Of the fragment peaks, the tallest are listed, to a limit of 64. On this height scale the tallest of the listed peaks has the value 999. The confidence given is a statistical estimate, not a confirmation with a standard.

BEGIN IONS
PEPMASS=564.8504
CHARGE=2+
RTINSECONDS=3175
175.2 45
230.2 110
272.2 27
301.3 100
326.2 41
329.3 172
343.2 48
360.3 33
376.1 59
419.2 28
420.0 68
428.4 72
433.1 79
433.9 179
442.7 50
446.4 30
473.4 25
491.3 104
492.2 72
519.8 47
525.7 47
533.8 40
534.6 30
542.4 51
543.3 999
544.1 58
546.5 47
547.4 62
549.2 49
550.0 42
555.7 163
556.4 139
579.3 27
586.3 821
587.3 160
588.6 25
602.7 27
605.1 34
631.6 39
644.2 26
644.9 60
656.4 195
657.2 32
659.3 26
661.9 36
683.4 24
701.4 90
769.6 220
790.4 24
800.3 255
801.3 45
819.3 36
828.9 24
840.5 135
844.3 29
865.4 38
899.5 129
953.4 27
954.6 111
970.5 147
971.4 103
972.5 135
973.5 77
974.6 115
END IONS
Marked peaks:
m/z 175.2: y_1
m/z 360.3: y_3
m/z 473.4: y_4
m/z 586.3: y_5
m/z 701.4: y_6
m/z 800.3: y_7
m/z 329.3: b_1
m/z 428.4: b_2
m/z 543.3: b_3
m/z 656.4: b_4
m/z 769.6: b_5
m/z 840.5: b_6
m/z 954.6: b_7
m/z 272.2: y_2-NH3
m/z 343.2: y_3-NH3
m/z 683.4: y_6-H2O
m/z 301.3: a_1
m/z 555.7: precursor-H2O++
m/z 587.3: y_5 isotope
m/z 657.2: b_4 isotope
m/z 801.3: y_7 isotope
Peptide: [TMT6plex]-VVDLLANR
Est. probability: 99%
Modifications: a TMT 6/10/11-plex tag on the N-terminus | Chemical formula: C47[13C]4H90N13[15N]O14 | Theoretical neutral mass: 1127.6865 Da | Cleavages seen: 7 of 7 | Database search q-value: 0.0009 | Protein match: Rho GTPase-activating protein 21 (Arhgap21, Q6DFV3) | Measured neutral mass: 1127.686 Da

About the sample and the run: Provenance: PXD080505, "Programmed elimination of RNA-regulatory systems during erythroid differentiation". Organisms in this study: Homo sapiens and Mus musculus. Conditions of this sample: material: sorted blood reticulocytes; method: TMT multiplexed, SPS-MS3 with FAIMS; fraction: BPRP fraction 12. The protease used was trypsin. How were the ions fragmented? By CID. Fragment tolerance: 0.5 m/z.